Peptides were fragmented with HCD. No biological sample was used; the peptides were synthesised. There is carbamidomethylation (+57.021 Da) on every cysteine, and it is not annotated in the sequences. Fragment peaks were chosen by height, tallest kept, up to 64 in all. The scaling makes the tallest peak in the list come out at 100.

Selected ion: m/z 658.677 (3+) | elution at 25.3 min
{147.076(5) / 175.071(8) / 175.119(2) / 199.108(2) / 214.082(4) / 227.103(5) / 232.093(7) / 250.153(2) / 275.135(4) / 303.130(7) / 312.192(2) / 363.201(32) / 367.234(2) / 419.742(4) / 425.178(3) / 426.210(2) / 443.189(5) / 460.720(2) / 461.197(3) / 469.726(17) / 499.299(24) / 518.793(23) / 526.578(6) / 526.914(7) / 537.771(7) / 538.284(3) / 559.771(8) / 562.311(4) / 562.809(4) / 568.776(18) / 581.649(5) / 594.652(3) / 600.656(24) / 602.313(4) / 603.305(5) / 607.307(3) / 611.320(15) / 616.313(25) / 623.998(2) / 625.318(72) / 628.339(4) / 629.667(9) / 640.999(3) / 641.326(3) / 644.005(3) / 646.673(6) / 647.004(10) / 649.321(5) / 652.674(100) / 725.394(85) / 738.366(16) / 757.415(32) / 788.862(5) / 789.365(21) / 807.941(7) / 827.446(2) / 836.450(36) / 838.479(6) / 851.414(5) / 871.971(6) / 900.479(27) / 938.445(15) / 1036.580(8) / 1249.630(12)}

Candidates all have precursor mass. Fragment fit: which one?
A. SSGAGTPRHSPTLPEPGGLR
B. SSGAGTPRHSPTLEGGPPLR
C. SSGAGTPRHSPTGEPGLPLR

Which one? A, SSGAGTPRHSPTLPEPGGLR. b and y ions matched to peaks: 28 for A, 24 for B and 20 for C.

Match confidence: high
Fragment ions: a2 at 147.076, b2 at 175.071, y1 at 175.119, int. TP at 199.108, b3-18 at 214.082, int. PE at 227.103, b3 at 232.093, y5^2+ at 250.153, a4 at 275.135, b4 at 303.130, int. PTL at 312.192, y7^2+ at 363.201, y8^2+ at 419.742, b9^2+ at 426.210, b6-18 at 443.189, b10-18^2+ at 460.720, b6 at 461.197, b10^2+ at 469.726, y5 at 499.299, y10^2+ at 518.793, int. PTLPE at 538.284, b12-18^2+ at 559.771, y11^2+ at 562.311, y11^2+ isotope at 562.809, b12^2+ at 568.776, y17^3+ at 581.649, y18^3+ at 600.656, y6-17 at 611.320, b13-18^2+ at 616.313, b13^2+ at 625.318, y6 at 628.339, y19^3+ at 629.667, parent-18^3+ at 652.674, y7 at 725.394, b15^2+ at 738.366, y14^2+ at 757.415, y15^2+ at 807.941, y16-18^2+ at 827.446, y16^2+ at 836.450, y8 at 838.479, b9 at 851.414, y17^2+ at 871.971, y18^2+ at 900.479, b10 at 938.445, y10 at 1036.580, b13 at 1249.630